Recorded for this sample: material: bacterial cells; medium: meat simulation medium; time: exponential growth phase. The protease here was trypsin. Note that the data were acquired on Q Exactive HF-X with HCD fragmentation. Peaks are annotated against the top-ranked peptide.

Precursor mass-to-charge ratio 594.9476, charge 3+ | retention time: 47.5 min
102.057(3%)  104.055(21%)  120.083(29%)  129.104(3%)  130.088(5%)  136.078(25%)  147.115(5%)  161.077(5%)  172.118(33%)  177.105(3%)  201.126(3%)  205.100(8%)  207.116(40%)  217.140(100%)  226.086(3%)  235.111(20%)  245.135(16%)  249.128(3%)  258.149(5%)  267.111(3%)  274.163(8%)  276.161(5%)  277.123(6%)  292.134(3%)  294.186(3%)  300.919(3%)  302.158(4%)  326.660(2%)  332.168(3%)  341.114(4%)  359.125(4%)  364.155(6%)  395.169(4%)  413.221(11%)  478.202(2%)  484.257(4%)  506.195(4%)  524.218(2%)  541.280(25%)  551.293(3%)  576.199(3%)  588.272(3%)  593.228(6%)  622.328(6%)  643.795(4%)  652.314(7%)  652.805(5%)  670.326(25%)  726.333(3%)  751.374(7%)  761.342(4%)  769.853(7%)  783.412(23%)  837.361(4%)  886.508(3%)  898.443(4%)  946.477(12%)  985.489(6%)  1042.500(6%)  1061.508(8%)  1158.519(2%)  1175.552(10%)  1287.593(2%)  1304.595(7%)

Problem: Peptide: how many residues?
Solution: 15 residues long.

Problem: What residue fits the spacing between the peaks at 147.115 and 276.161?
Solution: The observed gap, 129.046, agrees with the residue mass of glutamate (E), 129.043.

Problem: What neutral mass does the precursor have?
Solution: That works out to 1781.821 Da: (m/z − 1.00728) × 3.

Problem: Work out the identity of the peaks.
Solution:
y_1 +K 147.115
y_2 +E 276.161
y_3 +H 413.221
y_3^2 207.116
y_4 +A 484.257
y_5 +G 541.280
y_6 +E 670.326
y_7 +L 783.412
y_8 +Y 946.477
y_9 +D 1061.508
y_10 +N 1175.552
y_11 +E 1304.595
y_11^2 652.805
y_12^2 +F 726.333
y_13^2 +S 769.853
b_2 +MI 245.135
b_3 +S 332.168
b_7 837.361
y_1-18 129.104
y_1-17 130.088
y_2-18 258.149
y_6-18 652.314
y_6-18^2 326.660
y_10-17 1158.519
y_11-18^2 643.795
y_13-17^2 761.342
a_2 217.140
internal IS 201.126
internal SF 235.111
internal FE-28 249.128
internal HE 267.111
internal FE 277.123
internal END-18 341.114
internal END 359.125
internal SFE 364.155
internal SFEN 478.202
internal FEND 506.195
imm. E 102.057
imm. M 104.055
imm. F 120.083
imm. Y 136.078

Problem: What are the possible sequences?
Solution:
#1 MISFENDYLEGAHEK	0.99
Likely interfering peptide: FGSFEAFQEK, 2+, precursor 595.29. Ions: b_2 205.100, b_3 292.134, y_4 551.293, y_5 622.328, y_6 751.374, y_7 898.443, y_9 1042.500